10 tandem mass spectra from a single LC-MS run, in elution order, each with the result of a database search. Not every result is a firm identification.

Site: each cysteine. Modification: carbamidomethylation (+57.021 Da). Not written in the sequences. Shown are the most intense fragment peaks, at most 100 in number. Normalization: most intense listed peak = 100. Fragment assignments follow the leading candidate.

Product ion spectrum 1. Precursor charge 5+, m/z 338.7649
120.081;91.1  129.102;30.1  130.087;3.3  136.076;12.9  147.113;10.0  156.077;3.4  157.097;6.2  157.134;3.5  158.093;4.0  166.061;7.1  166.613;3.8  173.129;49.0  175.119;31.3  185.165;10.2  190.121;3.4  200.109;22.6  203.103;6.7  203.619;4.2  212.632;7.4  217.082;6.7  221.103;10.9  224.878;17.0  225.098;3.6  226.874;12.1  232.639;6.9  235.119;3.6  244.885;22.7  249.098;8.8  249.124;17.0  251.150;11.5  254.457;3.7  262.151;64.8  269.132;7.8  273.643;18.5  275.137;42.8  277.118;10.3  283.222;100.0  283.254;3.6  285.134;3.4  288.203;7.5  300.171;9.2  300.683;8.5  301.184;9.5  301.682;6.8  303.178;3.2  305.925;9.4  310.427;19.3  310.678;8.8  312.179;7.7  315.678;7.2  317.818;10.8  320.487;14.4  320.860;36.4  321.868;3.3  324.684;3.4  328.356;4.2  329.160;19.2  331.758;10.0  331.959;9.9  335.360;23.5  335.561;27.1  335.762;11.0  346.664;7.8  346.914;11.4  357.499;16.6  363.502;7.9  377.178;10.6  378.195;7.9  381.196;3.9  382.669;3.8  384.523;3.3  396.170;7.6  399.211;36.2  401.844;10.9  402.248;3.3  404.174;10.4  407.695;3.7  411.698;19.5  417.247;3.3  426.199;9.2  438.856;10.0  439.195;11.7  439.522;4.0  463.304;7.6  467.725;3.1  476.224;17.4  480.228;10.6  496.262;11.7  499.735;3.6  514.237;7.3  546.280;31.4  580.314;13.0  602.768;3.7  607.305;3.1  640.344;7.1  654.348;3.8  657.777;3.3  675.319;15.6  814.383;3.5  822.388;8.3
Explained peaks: {"F immonium": 120.081, "b2++": 129.102, "y1-NH3": 158.093, "y1": 175.119, "y3++": 200.109, "y2": 262.151, "y4++": 273.643, "y7+++": 320.487, "y5-H2O++": 329.160, "prec-NH3^5": 335.360, "prec-NH3^5 isotope": 335.561, "prec-NH3^5 2nd isotope": 335.762, "y8+++": 363.502, "y3-H2O": 381.196, "y3": 399.211, "y9+++": 401.844, "y6++": 411.698, "b7-NH3++": 426.199, "y7++": 480.228, "b8-NH3++": 499.735, "y4": 546.280, "y10-H2O++": 657.777, "y5": 675.319, "y6": 822.388}
Hits: {"KKTEDEHFEFHSR": 0.99}
Backbone bonds with an ion: 10 of 12

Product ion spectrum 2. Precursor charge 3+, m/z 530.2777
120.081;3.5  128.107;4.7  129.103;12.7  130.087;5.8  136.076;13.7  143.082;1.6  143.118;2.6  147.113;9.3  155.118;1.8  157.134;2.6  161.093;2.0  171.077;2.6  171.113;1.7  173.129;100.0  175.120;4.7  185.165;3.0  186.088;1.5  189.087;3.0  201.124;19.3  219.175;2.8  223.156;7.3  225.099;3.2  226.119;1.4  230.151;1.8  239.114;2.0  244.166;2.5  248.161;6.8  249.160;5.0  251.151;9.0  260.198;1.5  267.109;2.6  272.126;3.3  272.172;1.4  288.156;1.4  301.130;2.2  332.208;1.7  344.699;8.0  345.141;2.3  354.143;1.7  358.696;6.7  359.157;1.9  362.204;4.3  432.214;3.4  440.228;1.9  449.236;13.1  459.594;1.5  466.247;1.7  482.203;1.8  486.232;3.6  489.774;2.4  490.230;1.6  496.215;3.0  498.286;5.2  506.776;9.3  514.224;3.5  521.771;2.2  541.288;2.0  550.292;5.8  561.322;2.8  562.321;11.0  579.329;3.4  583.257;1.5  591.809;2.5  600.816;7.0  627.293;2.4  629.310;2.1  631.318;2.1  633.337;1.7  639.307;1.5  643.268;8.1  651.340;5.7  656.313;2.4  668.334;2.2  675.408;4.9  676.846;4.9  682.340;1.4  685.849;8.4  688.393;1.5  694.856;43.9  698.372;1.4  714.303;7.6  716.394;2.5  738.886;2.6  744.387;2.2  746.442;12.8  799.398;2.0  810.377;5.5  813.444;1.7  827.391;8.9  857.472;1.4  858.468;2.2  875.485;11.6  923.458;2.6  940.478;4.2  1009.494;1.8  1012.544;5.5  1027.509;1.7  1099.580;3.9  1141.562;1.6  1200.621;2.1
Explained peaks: {"y1-H2O": 129.103, "y1-NH3": 130.087, "y1": 147.113, "internal-ST-CO": 161.093, "internal-ST-H2O": 171.077, "a2": 173.129, "internal-ST": 189.087, "b2": 201.124, "internal-SH": 225.099, "y2-H2O": 230.151, "internal-HE-CO": 239.114, "y2": 248.161, "internal-HE": 267.109, "b3": 288.156, "internal-SHE": 354.143, "y3": 362.204, "y4-NH3": 432.214, "y4": 449.236, "y9++": 506.776, "y10-H2O++": 541.288, "y10++": 550.292, "y5": 562.321, "y11-H2O++": 591.809, "y11++": 600.816, "y12++": 651.340, "y6": 675.408, "y13-H2O++": 685.849, "y13++": 694.856, "y14++": 744.387, "y7": 746.442, "y8-H2O": 857.472, "y8": 875.485, "b10-H2O": 1009.494, "y9": 1012.544, "b10": 1027.509, "y10": 1099.580, "y11": 1200.621}
Hits: {"TVSTTSHEAILSNTK": 0.99}
Backbone bonds with an ion: 14 of 14

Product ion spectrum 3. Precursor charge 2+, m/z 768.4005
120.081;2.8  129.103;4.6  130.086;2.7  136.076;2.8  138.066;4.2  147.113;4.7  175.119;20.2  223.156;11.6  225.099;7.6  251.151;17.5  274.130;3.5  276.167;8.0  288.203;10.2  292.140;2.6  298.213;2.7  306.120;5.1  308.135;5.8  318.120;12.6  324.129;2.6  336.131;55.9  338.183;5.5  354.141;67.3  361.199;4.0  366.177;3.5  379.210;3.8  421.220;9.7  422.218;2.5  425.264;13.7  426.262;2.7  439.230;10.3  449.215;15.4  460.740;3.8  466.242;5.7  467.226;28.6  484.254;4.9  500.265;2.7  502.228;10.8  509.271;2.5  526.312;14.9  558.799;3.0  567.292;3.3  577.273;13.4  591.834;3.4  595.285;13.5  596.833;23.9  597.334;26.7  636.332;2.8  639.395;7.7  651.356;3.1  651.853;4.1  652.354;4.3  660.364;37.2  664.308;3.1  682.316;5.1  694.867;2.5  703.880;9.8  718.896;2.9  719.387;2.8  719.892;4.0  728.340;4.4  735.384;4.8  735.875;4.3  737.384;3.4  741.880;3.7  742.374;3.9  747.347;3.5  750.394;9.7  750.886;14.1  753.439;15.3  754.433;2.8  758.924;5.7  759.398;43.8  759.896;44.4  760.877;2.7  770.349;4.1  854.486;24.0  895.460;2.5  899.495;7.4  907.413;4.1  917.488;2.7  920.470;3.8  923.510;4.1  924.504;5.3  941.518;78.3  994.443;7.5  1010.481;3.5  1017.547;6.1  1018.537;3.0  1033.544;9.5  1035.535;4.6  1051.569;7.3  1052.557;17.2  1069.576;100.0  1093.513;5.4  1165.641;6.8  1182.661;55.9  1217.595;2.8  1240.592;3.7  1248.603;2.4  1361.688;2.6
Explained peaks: {"y1": 175.119, "internal-HL-CO": 223.156, "internal-SH": 225.099, "internal-HL": 251.151, "y2": 288.203, "b3-H2O": 336.131, "internal-SHL": 338.183, "b3": 354.141, "internal-HLQ": 379.210, "y3": 425.264, "a4": 439.230, "internal-SHLQ": 466.242, "b4": 467.226, "y4": 526.312, "a5": 567.292, "b5-H2O": 577.273, "y10++": 591.834, "b5": 595.285, "y5": 639.395, "y11-H2O++": 651.356, "y11-NH3++": 651.853, "y11-NH3++ isotope": 652.354, "y11++": 660.364, "b6-H2O": 664.308, "b6": 682.316, "y12++": 703.880, "y6": 753.439, "prec-H2O++": 759.398, "prec-NH3++": 759.896, "y7": 854.486, "y8-H2O": 923.510, "y8": 941.518, "y9-H2O": 1051.569, "y9-NH3": 1052.557, "y9": 1069.576, "y10-NH3": 1165.641, "y10": 1182.661, "b11": 1248.603, "b12": 1361.688}
Hits: {"ESHLQSTNLTHLR": 0.99}
Backbone bonds with an ion: 12 of 12

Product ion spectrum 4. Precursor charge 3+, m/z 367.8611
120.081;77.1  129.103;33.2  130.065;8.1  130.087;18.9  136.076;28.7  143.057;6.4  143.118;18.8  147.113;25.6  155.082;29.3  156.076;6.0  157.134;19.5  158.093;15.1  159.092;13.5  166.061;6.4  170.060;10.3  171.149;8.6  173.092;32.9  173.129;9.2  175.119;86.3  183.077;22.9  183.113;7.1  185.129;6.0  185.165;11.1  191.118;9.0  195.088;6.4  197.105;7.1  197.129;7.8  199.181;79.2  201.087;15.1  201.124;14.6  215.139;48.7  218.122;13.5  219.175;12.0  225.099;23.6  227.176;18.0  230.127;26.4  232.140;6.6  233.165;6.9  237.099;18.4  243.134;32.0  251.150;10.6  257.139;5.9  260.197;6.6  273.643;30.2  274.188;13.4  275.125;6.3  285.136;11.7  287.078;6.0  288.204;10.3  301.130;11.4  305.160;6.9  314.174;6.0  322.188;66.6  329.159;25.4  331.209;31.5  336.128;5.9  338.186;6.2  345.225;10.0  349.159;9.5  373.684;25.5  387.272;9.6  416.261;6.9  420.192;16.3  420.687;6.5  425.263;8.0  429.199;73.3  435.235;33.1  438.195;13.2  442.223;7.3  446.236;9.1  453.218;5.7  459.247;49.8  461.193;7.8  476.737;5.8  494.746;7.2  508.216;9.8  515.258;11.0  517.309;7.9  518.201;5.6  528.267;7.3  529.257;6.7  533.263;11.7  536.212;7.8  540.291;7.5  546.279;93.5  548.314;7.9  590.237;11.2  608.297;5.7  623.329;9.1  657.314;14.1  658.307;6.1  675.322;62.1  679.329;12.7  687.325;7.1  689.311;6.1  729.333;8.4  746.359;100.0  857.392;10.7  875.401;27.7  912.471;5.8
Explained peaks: {"F immonium": 120.081, "y1-NH3": 158.093, "internal-EA-CO": 173.092, "y1": 175.119, "internal-EA-H2O": 183.077, "internal-SH-CO": 197.105, "a2": 199.181, "internal-EA": 201.087, "internal-LE-CO": 215.139, "internal-SH": 225.099, "b2": 227.176, "y3++": 230.127, "internal-LE": 243.134, "internal-HF-CO": 257.139, "y4++": 273.643, "internal-HF": 285.136, "y2-NH3": 305.160, "internal-LEA": 314.174, "y2": 322.188, "y5-H2O++": 329.159, "y6++": 373.684, "y7-H2O++": 429.199, "y3-NH3": 442.223, "y3": 459.247, "y8++": 494.746, "y4-H2O": 528.267, "y4-NH3": 529.257, "y4": 546.279, "y5-H2O": 657.314, "y5": 675.322, "y6-NH3": 729.333, "y6": 746.359, "y7-H2O": 857.392, "y7": 875.401}
Hits: {"LLEAQ[Deamidated]SHFR": 0.99}
Backbone bonds with an ion: 8 of 8

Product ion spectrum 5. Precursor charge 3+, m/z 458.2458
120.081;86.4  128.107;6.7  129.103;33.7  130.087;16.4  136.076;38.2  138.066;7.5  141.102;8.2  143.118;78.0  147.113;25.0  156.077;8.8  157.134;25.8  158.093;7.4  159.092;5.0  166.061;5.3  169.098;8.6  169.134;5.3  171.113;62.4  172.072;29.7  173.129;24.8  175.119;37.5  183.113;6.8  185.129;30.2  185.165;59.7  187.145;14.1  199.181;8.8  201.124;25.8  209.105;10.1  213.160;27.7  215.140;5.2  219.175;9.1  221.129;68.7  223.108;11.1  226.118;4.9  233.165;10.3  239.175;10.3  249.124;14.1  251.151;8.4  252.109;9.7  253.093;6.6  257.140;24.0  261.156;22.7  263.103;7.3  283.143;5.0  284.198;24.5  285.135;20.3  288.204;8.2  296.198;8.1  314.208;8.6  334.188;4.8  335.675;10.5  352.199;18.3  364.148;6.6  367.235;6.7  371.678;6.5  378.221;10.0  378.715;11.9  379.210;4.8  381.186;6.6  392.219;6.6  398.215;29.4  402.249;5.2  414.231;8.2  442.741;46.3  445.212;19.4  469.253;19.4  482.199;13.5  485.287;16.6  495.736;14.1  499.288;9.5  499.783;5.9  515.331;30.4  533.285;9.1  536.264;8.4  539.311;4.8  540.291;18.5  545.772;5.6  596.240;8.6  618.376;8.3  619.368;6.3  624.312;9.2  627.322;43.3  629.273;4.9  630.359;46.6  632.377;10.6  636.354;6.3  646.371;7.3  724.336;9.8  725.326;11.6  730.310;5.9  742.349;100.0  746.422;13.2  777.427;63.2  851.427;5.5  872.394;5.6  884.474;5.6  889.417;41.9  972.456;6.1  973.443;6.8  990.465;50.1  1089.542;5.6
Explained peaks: {"F immonium": 120.081, "y1-H2O": 129.103, "y1-NH3": 130.087, "a2": 143.118, "y1": 147.113, "b2": 171.113, "y2": 261.156, "b3": 284.198, "internal-LVT-H2O": 296.198, "internal-LVT": 314.208, "internal-TFN[Deamidated]": 364.148, "y7++": 371.678, "y3-NH3": 381.186, "y3": 398.215, "y8++": 445.212, "y4": 469.253, "y9++": 495.736, "y10-H2O++": 536.264, "y5": 540.291, "y6": 627.322, "y7-H2O": 724.336, "y7-NH3": 725.326, "y7": 742.349, "y8-NH3": 872.394, "y8": 889.417, "y9-H2O": 972.456, "y9-NH3": 973.443, "y9": 990.465, "y10": 1089.542}
Hits: {"VALVTFN[Deamidated]SAAHNK": 0.99}
Backbone bonds with an ion: 11 of 12

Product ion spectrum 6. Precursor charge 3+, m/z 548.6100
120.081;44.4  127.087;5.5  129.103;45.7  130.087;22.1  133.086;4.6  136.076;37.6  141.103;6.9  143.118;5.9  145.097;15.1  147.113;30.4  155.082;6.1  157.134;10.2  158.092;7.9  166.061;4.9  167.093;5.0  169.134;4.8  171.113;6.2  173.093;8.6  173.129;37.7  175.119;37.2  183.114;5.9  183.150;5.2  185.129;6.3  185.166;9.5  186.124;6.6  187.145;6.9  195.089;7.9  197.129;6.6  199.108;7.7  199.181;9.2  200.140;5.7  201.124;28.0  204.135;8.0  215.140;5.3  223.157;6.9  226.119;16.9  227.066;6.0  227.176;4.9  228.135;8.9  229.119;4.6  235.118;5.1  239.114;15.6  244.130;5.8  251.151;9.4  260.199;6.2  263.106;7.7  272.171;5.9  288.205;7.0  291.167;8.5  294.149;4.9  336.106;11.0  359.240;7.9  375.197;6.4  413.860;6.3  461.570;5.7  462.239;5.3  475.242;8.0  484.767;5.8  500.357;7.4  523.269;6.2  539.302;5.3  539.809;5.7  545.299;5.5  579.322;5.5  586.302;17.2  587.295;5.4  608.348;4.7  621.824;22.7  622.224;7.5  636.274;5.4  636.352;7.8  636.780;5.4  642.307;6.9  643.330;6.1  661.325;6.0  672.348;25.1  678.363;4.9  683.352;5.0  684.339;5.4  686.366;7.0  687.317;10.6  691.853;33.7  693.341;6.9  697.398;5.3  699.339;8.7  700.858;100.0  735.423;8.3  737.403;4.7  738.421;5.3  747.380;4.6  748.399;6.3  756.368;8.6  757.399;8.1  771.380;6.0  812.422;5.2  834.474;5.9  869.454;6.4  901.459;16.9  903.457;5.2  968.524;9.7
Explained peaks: {"y1-NH3": 158.092, "y1": 175.119, "b2-H2O": 226.119, "b2": 244.130, "y2": 288.205, "y3": 359.240, "y11++": 586.302, "y12++": 621.824, "y13++": 672.348, "y14-H2O++": 691.853, "y14++": 700.858, "y15-H2O++": 748.399, "y15++": 757.399, "y9": 901.459}
Hits: {"[Carbamyl]-SIGTANRPMGAGEALR": 0.90}
Backbone bonds with an ion: 9 of 15

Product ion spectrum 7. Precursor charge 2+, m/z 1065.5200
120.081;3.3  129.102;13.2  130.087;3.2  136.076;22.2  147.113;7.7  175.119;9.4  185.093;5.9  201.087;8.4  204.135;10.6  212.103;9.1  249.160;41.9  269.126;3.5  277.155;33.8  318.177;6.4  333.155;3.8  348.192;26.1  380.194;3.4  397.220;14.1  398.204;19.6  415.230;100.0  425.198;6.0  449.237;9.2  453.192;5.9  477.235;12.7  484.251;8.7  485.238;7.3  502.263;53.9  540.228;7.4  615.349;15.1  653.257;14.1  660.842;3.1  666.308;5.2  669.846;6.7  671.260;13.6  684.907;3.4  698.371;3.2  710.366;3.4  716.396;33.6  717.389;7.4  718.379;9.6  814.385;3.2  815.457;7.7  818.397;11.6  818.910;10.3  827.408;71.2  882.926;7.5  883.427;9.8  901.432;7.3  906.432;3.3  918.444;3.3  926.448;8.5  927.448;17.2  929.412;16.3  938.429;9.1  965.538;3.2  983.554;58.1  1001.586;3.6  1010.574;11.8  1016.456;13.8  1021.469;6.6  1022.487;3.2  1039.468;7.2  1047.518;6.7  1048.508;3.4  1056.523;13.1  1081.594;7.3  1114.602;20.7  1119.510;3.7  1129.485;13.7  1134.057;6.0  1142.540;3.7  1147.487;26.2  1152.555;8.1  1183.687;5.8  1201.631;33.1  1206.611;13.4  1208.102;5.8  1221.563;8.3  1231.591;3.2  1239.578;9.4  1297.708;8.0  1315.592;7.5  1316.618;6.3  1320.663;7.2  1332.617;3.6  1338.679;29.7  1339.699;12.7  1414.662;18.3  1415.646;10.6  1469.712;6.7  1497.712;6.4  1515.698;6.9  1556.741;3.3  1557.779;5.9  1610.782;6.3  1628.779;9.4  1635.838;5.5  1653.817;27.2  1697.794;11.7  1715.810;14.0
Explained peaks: {"y1-H2O": 129.102, "y1-NH3": 130.087, "Y immonium": 136.076, "y1": 147.113, "internal-PS": 185.093, "internal-AE": 201.087, "y2": 204.135, "internal-PN": 212.103, "a2": 249.160, "internal-PNG": 269.126, "b2": 277.155, "y3": 318.177, "b3": 348.192, "y4-H2O": 397.220, "y4-NH3": 398.204, "y4": 415.230, "a4": 449.237, "internal-PSMH": 453.192, "b4": 477.235, "y5-H2O": 484.251, "y5-NH3": 485.238, "y5": 502.263, "internal-PSMHS": 540.228, "y6": 615.349, "y13-H2O++": 660.842, "y13++": 669.846, "internal-PSMHSM": 671.260, "y7-H2O": 698.371, "y7": 716.396, "y8": 815.457, "y16-H2O++": 818.397, "y16-NH3++": 818.910, "y16++": 827.408, "y17-H2O++": 882.926, "y17-NH3++": 883.427, "y18-H2O++": 918.444, "y18++": 927.448, "b8": 929.412, "y10-H2O": 965.538, "y10": 983.554, "b9": 1016.456, "prec-H2O++": 1056.523, "y11": 1114.602, "b10-H2O": 1129.485, "b10": 1147.487, "y12": 1201.631, "b12": 1315.592, "y13-H2O": 1320.663, "y13": 1338.679, "b13": 1414.662, "y14": 1469.712, "b14-H2O": 1497.712, "b14": 1515.698, "y15": 1556.741, "b15-H2O": 1610.782, "b15": 1628.779, "y16": 1653.817, "b16-H2O": 1697.794, "b16": 1715.810}
Hits: {"YIAEPSMHSMPAVTLSPNGK": 0.99}
Backbone bonds with an ion: 17 of 19

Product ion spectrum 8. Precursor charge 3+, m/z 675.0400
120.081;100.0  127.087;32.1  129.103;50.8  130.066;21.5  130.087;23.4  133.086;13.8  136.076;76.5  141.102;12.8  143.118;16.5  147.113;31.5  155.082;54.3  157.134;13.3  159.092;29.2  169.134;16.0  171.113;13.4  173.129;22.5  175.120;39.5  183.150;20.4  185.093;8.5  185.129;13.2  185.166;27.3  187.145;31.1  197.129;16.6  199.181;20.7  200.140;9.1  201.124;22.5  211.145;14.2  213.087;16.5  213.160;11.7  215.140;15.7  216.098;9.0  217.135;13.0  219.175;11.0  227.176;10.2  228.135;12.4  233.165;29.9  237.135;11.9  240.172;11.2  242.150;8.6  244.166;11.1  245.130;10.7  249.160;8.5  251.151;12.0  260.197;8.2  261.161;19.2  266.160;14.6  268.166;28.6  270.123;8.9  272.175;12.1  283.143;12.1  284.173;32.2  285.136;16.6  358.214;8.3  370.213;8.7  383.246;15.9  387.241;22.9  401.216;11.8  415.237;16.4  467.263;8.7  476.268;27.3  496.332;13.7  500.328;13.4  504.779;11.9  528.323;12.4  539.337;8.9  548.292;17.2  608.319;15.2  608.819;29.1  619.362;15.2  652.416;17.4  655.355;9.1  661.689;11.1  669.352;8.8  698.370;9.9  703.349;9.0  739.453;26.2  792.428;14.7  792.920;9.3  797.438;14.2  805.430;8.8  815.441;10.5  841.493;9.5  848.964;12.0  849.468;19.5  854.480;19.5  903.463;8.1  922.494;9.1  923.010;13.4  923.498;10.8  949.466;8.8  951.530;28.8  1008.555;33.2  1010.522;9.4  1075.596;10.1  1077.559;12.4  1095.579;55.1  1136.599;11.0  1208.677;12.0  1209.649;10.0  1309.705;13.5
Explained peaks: {"F immonium": 120.081, "a2": 127.087, "y1-H2O": 129.103, "y1-NH3": 130.087, "y1": 147.113, "b2": 155.082, "W immonium": 159.092, "a3": 240.172, "y2-H2O": 266.160, "b3": 268.166, "y2": 284.173, "internal-PLF": 358.214, "y3": 383.246, "a4": 387.241, "internal-IWT": 401.216, "b4": 415.237, "y9-H2O++": 467.263, "y9++": 476.268, "y4": 496.332, "a5": 500.328, "y10++": 504.779, "b5": 528.323, "y11++": 548.292, "y6": 652.416, "y13++": 655.355, "prec-NH3+++": 669.352, "y7": 739.453, "b7-H2O": 797.438, "b7": 815.441, "y8": 854.480, "y9": 951.530, "y10": 1008.555, "y11-H2O": 1077.559, "y11": 1095.579, "y12": 1208.677, "y13": 1309.705}
Hits: {"GPLFIWTISGPDSGVIVHK": 0.99}
Backbone bonds with an ion: 16 of 18

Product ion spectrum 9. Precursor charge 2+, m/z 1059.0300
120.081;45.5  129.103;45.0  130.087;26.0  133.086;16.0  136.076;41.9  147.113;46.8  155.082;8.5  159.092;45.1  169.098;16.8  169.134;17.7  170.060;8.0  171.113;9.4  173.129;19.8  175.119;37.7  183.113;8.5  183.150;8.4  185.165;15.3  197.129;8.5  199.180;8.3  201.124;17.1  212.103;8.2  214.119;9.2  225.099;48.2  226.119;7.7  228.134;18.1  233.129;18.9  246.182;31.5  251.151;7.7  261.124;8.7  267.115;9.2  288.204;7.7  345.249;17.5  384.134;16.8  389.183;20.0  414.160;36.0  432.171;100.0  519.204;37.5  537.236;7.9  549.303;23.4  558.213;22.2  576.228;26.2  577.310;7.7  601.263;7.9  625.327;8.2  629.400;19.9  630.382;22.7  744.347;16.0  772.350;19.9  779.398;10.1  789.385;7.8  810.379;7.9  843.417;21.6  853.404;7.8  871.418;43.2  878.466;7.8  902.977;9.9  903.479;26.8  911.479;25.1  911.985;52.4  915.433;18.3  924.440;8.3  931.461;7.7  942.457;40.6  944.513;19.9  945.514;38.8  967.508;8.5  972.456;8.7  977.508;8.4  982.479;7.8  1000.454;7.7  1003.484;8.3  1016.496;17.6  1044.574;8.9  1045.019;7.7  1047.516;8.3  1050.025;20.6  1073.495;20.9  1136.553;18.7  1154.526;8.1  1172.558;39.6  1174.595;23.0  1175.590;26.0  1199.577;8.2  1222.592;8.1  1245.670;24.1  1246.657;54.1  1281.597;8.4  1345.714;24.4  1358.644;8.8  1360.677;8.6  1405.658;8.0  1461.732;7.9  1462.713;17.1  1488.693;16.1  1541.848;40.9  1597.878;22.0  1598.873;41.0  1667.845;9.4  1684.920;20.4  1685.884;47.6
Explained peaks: {"y1-H2O": 129.103, "y1-NH3": 130.087, "Y immonium": 136.076, "y1": 147.113, "internal-GP": 155.082, "W immonium": 159.092, "internal-PV-CO": 169.134, "internal-VA": 171.113, "internal-PV": 197.129, "internal-HS": 225.099, "y2": 246.182, "a2": 267.115, "y3": 345.249, "b3-H2O": 414.160, "b3": 432.171, "b4": 519.204, "b5-H2O": 558.213, "b5": 576.228, "y6": 630.382, "b13++": 744.347, "b7": 772.350, "a8": 843.417, "b8-H2O": 853.404, "b8": 871.418, "y17-H2O++": 902.977, "y17-NH3++": 903.479, "y17++": 911.985, "b9-H2O": 924.440, "b9": 942.457, "y8": 945.514, "y18++": 977.508, "y9": 1044.574, "prec-H2O++": 1050.025, "b10": 1073.495, "b11": 1172.558, "y11": 1246.657, "y12": 1345.714, "b12": 1358.644, "y14": 1541.848, "y15": 1598.873, "y16": 1685.884}
Hits: {"YMHSGPVVAMVWEGLN[Deamidated]VVK": 0.99}
Backbone bonds with an ion: 15 of 18

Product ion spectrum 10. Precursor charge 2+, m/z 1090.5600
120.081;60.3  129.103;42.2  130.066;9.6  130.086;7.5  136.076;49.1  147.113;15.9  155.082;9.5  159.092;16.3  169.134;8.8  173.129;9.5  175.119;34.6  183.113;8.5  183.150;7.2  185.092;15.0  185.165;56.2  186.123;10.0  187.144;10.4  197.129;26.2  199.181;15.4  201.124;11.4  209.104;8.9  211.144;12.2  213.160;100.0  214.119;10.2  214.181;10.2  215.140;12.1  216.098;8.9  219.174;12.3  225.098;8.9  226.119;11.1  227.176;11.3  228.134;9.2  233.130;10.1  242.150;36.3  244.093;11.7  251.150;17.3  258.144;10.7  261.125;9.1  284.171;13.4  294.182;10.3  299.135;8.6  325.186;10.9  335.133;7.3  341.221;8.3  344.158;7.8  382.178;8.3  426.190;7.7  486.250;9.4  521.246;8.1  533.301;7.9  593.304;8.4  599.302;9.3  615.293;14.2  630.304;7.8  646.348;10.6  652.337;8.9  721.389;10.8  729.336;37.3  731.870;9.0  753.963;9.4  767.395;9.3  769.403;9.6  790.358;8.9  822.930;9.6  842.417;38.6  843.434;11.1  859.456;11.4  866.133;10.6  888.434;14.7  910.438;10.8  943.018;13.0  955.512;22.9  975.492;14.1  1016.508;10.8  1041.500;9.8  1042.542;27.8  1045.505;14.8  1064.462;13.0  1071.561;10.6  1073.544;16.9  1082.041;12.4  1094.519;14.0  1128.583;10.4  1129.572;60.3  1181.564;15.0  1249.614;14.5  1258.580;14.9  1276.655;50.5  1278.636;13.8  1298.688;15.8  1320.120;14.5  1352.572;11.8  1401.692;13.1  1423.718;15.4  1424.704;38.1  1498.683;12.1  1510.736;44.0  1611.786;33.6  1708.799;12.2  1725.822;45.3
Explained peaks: {"F immonium": 120.081, "y1-H2O": 129.103, "y1-NH3": 130.086, "y1": 147.113, "a2": 185.165, "b2": 213.160, "y2": 284.171, "internal-LLN": 341.221, "internal-QNT": 344.158, "internal-SFF": 382.178, "y4": 486.250, "y5": 615.293, "y11-NH3++": 630.304, "y6": 729.336, "y7": 842.417, "y8": 955.512, "y9": 1042.542, "y10": 1129.572, "y11": 1276.655, "y12": 1423.718, "y13": 1510.736, "y14": 1611.786, "y15-NH3": 1708.799, "y15": 1725.822}
Hits: {"VLLQNTSFFSSLLNEMAHK with an M+1 precursor": 0.80, "VLLQ[Deamidated]NTSFFSSLLNEMAHK": 0.10}

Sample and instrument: Sample organism: Homo sapiens. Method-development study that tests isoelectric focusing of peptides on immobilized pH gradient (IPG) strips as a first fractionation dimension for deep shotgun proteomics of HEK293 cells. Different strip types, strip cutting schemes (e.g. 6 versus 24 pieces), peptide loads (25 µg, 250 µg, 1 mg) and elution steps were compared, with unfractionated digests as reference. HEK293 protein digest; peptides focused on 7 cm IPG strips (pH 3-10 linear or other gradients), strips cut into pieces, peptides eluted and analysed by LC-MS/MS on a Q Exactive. Experimental condition: run type: fraction series; strain: HEK293; material: cells; dose: 250 µg peptide; fraction: 06. Proteins were proteolysed with trypsin. Acquired with HCD fragmentation.